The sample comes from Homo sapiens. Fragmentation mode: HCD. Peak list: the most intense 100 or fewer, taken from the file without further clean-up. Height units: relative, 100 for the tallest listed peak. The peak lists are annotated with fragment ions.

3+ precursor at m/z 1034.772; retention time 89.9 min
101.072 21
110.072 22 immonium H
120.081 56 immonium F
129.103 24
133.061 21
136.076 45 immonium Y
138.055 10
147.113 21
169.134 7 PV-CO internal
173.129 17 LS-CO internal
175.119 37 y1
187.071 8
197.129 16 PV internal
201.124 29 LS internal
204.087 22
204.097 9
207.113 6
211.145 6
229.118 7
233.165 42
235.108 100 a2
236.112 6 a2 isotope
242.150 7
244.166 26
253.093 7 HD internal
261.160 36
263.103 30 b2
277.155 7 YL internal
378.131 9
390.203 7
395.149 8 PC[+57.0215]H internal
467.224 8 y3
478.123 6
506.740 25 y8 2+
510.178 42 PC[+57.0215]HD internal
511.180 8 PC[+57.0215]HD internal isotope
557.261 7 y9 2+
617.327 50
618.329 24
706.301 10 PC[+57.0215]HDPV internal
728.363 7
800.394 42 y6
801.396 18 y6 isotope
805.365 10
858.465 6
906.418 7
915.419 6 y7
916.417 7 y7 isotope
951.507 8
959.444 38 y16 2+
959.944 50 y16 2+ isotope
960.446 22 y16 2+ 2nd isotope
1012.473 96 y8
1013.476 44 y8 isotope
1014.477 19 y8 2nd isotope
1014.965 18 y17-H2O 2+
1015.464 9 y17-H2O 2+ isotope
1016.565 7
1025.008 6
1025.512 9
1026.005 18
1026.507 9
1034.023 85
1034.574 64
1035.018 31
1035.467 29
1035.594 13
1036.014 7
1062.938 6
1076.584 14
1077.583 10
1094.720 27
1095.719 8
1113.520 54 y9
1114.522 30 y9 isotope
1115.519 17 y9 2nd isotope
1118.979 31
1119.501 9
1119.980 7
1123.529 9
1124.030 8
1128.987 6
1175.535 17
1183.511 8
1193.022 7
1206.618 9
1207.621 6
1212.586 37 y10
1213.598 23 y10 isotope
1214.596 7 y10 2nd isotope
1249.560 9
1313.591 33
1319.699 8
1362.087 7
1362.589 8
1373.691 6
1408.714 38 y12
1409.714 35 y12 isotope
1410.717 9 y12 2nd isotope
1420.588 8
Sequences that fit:
1) FDC[+57.0215]C[+57.0215]C[+57.0215]LSLQ[+0.9840]PC[+57.0215]HDPVVTPDGYLYER, tentative
2) FDC[+57.0215]C[+57.0215]C[+57.0215]LSLQPC[+57.0215]HDPVVTPDGYLYER picked at isotope +1, tentative
Protein's organism: Homo sapiens
Precursor neutral mass: 3101.294 Da